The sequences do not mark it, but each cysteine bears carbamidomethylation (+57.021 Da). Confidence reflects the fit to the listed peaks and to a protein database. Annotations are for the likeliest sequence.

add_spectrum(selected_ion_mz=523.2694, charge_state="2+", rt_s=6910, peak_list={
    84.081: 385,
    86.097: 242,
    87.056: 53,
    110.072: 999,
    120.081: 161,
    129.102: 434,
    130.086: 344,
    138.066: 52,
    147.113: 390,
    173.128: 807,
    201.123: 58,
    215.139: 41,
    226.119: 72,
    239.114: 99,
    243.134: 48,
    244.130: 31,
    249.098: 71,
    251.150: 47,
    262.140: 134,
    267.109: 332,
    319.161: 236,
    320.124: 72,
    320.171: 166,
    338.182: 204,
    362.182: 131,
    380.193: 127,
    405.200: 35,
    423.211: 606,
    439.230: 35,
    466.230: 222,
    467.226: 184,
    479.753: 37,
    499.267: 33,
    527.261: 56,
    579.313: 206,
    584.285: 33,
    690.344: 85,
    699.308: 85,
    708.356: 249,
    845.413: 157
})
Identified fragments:
- 110.072: Imm-H
- 173.128: a2
- 423.211: y7++
- 129.102: y1-H2O
- 147.113: y1
- 84.081: Imm-K-NH3
- 130.086: y1-NH3
- 267.109: internal HE
- 708.356: y6
- 86.097: Imm-L/I
- 319.161: y3
- 466.230: y4
- 579.313: y5
- 338.182: b3
- 467.226: b4
- 320.171: b3-H2O
- 120.081: Imm-F
- 845.413: y7
- 262.140: y2
- 362.182: internal LHE-H2O
- 380.193: internal LHE
- 239.114: internal HE-CO
- 690.344: y6-H2O
- 320.124: internal FGD
- 249.098: internal HE-H2O
- 201.123: b2
- 527.261: internal HELF
- 243.134: internal EL
- 251.150: internal LH
- 215.139: internal EL-CO
- 479.753: y8++
- 439.230: a4
- 244.130: y2-H2O
Ranking:
#1 SLHELFGDK | 0.99
Modifications: none | Molecular formula: C47H72N12O15 | Mass error: +0.2 ppm | Intensity explained: 95% | Bonds covered: 8 of 8 | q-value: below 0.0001 | Measured neutral mass: 1044.524 Da

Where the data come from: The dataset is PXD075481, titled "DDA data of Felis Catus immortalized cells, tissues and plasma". The analysed material came from Felis catus. Resource study building a PeptideAtlas of the domestic cat proteome from immortalized feline cell lines, several tissues and serum using DDA proteomics. Tissues come from a single healthy cat, acquired as technical replicate runs; the aim is identification coverage, not comparison between groups. Recorded for this sample: material: brain tissue; health: healthy. Digested with trypsin. Acquisition: HCD on Q Exactive HF.